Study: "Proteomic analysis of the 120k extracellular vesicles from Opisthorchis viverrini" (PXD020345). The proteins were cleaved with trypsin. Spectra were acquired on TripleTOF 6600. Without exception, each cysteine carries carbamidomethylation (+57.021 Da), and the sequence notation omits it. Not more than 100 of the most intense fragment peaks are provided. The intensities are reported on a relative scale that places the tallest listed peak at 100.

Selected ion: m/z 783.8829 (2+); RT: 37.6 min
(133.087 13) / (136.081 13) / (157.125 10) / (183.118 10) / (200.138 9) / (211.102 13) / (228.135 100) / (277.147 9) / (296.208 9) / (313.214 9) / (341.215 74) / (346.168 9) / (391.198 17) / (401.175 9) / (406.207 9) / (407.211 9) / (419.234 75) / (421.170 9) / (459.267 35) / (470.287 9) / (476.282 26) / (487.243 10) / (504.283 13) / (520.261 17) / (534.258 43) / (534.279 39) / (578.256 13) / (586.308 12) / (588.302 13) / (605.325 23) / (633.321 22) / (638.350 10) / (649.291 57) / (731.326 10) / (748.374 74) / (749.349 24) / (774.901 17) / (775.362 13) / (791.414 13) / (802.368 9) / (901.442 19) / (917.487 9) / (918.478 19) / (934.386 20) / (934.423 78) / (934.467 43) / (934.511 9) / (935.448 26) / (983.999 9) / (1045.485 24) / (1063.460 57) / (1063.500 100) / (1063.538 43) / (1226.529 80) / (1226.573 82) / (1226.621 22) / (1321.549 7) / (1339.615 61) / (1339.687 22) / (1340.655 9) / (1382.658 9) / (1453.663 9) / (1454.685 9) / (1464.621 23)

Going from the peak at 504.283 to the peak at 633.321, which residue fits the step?
The difference is 129.038, which corresponds to glutamate (E), residue mass 129.043.

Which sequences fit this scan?
LNLYEWVDDPFR (prob. 0.99)

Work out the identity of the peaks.
200.138 a(2); 211.102 b(2)-NH3; 228.135 b(2); 313.214 a(3); 341.215 b(3); 391.198 NLY internal; 401.175 WVD internal; 419.234 y(3); 476.282 a(4); 487.243 b(4)-NH3; 504.283 b(4); 534.258 y(4); 578.256 YEWV internal; 605.325 a(5); 633.321 b(5); 649.291 y(5); 731.326 y(6)-NH3; 748.374 y(6); 774.901 prec-H2O^2; 775.362 prec-NH3^2; 802.368 b(6)-NH3; 901.442 b(7)-NH3; 918.478 b(7); 934.423 y(7); 1045.485 y(8)-H2O; 1063.500 y(8); 1226.529 y(9); 1339.615 y(10); 1453.663 y(11); 1454.685 y(11)+i

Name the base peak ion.
For m/z 228.135, the assignment is b(2): the first 2 residues (LN), charge 1+.

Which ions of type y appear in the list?
y3, y4, y5, y6, y7, y8, y9, y10 and y11.

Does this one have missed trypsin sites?
None present.

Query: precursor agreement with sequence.
The mass error is -0.1 ppm, as the calculated m/z is 783.8830.